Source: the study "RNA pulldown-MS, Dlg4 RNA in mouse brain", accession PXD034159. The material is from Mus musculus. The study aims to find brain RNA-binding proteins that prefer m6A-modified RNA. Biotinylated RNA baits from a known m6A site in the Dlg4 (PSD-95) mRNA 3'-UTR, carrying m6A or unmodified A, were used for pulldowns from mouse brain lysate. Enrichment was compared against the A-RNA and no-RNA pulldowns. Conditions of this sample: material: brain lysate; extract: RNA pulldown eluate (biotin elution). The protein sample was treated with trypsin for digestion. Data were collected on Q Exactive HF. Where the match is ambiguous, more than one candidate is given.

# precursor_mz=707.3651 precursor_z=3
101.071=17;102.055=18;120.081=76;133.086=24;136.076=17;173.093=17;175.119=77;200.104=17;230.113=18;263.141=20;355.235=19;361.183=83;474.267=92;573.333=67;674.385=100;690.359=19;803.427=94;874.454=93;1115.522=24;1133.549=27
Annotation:
ion	m/z
y1 +R	175.119
y3 +AD	361.183
y4 +L	474.267
y5 +V	573.333
y6 +T	674.385
y7 +E	803.427
b3 +ILQ	355.235
b10	1133.549
Q immonium	101.071
E immonium	102.055
F immonium	120.081
Putative peptide: ILQQGTEFDTLAETVLADR
Confidence: 0.99
Alternative assignments: none
Chemical formula: C92H150N24O33
Theoretical neutral mass: 2119.0797 Da
Mass error: -2.9 ppm
Share of listed intensity explained: 73%
Bonds covered: 8 of 18
Protein match: Neurofibromin (Nf1, Q04690)
Observed mass: 2119.073 Da
Order not shown by the fragments: I1-Q3, Q4-T10, L11-A12, A17-D18